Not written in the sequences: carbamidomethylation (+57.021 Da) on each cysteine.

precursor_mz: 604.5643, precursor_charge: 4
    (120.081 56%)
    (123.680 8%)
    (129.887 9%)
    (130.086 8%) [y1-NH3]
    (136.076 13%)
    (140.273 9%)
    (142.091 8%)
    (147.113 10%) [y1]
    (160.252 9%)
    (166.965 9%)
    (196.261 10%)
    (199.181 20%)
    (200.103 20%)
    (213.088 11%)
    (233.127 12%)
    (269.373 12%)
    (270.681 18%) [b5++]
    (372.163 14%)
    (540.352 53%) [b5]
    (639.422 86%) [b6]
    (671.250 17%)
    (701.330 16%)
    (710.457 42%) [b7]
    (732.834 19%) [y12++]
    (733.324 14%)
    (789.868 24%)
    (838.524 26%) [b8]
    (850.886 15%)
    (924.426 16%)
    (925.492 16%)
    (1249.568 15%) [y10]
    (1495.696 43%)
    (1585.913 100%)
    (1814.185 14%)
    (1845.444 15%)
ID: KLNALVAQISQSQM(ox)ELVDHM(ox)K (fairly confident)
Modified residues: oxidation on M14 and oxidation on M20
Monoisotopic mass: 2414.2298 Da
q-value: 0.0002
Precursor neutral mass: 2414.228 Da

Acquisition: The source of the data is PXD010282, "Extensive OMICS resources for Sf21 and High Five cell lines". The study's record names Spodoptera frugiperda and Trichoplusia ni. Experimental condition: strain: High Five; material: cells; extract: tryptic peptides, high pH reversed-phase prefractionated; method: MaxQuant Andromeda peak list, HCD FTMS. The enzyme used for digestion was trypsin. Where isotope peaks gave a fragment's charge, it was converted to its singly charged m/z.